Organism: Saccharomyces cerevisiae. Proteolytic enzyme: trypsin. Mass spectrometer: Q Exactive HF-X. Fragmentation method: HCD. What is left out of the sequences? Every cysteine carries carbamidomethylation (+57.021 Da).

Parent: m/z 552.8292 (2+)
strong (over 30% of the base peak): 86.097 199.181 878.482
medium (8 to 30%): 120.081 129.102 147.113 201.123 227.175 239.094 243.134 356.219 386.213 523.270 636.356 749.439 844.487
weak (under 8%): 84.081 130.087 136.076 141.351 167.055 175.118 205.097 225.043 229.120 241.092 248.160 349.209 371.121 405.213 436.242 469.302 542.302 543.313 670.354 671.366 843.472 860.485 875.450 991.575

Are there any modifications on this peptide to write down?
No, none.

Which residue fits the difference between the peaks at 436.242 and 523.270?
Peak-to-peak difference 87.028; matches serine (S), residue mass 87.032.

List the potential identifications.
IIELISSTTK
Est. probability: 0.99
Other candidates: nothing close

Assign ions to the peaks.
[(86.10, "imm. L/I"), (199.18, "a2"), (878.48, "y8"), (227.18, "b2"), (749.44, "y7"), (523.27, "y5"), (201.12, "internal-IS"), (636.36, "y6"), (356.22, "b3"), (147.11, "y1"), (129.10, "y1-H2O"), (243.13, "internal-IE"), (991.58, "y9"), (84.08, "imm. K-NH3"), (349.21, "y3"), (248.16, "y2"), (130.09, "y1-NH3"), (436.24, "y4"), (469.30, "b4")]

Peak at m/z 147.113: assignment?
Identity of m/z 147.113: y1 - the last residue (K), charge 1+.